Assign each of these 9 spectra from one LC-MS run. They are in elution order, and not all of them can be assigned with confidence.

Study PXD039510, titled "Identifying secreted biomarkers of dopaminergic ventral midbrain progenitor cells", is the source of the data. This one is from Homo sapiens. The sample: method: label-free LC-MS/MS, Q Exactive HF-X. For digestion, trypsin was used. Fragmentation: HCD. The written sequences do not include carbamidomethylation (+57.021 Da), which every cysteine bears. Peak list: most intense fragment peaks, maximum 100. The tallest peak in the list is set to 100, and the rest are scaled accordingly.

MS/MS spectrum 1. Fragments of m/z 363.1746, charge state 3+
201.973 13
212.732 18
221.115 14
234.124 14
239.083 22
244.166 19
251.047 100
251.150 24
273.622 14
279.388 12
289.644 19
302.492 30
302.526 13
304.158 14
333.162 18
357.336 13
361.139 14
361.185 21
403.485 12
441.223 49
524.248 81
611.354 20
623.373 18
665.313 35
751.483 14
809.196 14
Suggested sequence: unidentified

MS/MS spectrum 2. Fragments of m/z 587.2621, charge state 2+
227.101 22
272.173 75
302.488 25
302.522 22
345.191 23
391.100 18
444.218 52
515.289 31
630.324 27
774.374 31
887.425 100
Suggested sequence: [+42.0106]-M[+15.9949]PEQDKDPR - about even
Explained peaks: 272.17 = y2; 630.32 = y5; 887.43 = y7; 444.22 = y7++

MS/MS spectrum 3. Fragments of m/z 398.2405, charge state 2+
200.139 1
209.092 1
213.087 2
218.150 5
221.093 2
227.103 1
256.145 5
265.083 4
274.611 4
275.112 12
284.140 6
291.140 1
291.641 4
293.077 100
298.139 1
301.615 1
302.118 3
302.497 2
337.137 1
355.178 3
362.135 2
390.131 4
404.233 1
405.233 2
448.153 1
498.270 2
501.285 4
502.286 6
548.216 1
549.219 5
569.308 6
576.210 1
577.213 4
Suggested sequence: IIAPPER - about even
Explained peaks: 498.27 = y4; 569.31 = y5

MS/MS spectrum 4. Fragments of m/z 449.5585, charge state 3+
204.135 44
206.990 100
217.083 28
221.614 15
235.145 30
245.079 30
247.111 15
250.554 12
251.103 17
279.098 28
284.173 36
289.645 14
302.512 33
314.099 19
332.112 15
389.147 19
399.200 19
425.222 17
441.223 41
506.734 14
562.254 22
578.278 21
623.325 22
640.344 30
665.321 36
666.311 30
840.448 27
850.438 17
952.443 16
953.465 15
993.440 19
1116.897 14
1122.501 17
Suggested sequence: no confident match

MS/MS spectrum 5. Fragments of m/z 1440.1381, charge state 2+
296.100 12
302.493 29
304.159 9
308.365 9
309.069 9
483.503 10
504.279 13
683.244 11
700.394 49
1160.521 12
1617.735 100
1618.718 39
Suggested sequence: TALETESQDSAEPSGSEEESDPVSLER - about even
Explained peaks: 304.16 = y2; 504.28 = y4; 700.39 = y6; 1160.52 = y10; 1617.74 = y15

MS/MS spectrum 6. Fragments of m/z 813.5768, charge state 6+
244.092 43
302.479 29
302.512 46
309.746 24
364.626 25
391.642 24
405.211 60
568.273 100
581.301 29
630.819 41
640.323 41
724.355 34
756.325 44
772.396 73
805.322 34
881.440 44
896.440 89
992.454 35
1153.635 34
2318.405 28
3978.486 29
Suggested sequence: none found

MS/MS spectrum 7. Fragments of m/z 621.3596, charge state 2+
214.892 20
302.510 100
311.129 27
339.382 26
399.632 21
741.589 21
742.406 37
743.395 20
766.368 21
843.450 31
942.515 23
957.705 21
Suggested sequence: VSIVTPEDILR - highly likely
Taxon: Homo sapiens
Explained peaks: 742.41 = y6; 843.45 = y7; 942.52 = y8

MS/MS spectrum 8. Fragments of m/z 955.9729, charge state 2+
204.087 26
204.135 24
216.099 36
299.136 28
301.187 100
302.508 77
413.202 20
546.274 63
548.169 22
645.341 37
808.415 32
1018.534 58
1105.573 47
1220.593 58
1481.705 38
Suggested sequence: QSTLNFDSPLYVGGMPGK - almost certain
Taxon: Homo sapiens
Explained peaks: 204.14 = y2; 301.19 = y3; 546.27 = y6; 645.34 = y7; 808.42 = y8; 1018.53 = y10; 1105.57 = y11; 1220.59 = y12; 1481.71 = y14; 216.10 = b2; 299.14 = b3-H2O; 413.20 = b4-NH3

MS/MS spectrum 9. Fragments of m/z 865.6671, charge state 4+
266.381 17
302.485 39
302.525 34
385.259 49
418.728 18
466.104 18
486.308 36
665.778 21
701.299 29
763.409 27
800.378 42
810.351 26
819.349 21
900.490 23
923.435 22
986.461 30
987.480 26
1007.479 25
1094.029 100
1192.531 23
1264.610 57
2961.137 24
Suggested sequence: AQQTELEWISSPPNGWEEISGLDENYTPIR - highly likely
Taxon: Homo sapiens
Explained peaks: 385.26 = y3; 486.31 = y4; 763.41 = y6; 1007.48 = y8; 1264.61 = y11; 1094.03 = y19++; 800.38 = b7; 986.46 = b8